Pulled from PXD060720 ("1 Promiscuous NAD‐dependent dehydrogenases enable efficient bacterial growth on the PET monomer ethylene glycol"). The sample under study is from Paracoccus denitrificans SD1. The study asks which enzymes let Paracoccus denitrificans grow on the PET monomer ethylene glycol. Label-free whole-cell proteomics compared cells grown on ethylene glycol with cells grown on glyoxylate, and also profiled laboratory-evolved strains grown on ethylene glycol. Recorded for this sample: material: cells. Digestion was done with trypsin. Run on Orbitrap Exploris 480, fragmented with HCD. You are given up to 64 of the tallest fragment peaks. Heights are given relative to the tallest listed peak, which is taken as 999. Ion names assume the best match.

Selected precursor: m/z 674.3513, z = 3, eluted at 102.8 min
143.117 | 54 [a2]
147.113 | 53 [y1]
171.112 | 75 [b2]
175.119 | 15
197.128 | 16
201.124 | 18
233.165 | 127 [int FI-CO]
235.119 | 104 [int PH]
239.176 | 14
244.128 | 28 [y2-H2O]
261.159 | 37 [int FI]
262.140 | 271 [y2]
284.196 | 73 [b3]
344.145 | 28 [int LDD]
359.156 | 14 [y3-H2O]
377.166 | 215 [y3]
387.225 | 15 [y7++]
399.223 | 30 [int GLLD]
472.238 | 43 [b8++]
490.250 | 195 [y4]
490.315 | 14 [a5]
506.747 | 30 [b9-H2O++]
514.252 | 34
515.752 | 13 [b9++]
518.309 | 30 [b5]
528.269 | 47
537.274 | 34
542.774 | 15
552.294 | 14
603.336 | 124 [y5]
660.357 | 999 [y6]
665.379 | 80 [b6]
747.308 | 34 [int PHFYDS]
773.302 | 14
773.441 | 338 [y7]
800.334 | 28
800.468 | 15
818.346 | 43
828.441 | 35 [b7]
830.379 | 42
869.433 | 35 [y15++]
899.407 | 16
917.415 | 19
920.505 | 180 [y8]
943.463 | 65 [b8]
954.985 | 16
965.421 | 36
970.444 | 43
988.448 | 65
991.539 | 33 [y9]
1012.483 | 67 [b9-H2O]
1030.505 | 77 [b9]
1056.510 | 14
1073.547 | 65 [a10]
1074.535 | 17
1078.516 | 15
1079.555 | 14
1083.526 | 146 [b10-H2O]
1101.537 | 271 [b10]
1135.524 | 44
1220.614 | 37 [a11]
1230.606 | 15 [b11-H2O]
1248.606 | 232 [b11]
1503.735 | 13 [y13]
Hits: {"LGLPHFYDSAFIGLLDDK": "high"}
Theoretical neutral mass: 2020.0306 Da
Precursor mass error: +0.7 ppm
Intensity explained: 87%
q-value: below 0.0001
Source protein: ATP-dependent carboxylate-amine ligase domain protein, ATP-grasp (Pden_3552, A1B7X8)
Location: 88-105
Precursor neutral mass: 2020.032 Da